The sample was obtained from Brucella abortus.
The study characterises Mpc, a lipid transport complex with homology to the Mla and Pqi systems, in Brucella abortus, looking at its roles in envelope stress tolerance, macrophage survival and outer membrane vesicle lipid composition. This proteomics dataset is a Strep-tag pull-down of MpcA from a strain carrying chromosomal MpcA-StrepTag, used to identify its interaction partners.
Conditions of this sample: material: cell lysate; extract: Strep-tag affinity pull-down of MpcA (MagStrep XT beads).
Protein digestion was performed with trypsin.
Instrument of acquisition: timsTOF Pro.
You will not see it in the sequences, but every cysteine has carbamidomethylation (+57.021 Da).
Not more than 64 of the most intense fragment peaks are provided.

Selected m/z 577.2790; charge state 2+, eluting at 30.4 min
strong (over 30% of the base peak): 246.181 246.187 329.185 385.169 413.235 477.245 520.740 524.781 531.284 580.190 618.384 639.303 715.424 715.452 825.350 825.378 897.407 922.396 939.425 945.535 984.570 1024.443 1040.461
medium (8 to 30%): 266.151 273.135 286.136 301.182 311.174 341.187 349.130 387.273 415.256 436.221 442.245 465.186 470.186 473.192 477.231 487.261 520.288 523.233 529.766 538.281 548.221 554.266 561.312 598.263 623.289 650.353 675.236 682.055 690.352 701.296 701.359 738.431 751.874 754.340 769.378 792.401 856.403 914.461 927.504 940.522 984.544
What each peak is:
  246.181 y2
  639.303 y5
  825.378 y6
  939.425 y7
  1040.461 y8
  520.740 y8^2
  329.185 b3
  922.396 y7-NH3
  311.174 b3-H2O
  301.182 a3
Rank 1: LTNWYDDVK, probability 99%
PTMs: none; Chemical formula: C53H76N12O17; Monoisotopic mass: 1152.5451 Da; Mass error: -1.5 ppm; Cleavages seen: 5 of 8; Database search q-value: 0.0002; Protein match: HTH-type transcriptional regulator (BruAb2_0715, Q577R3); Location: 142-150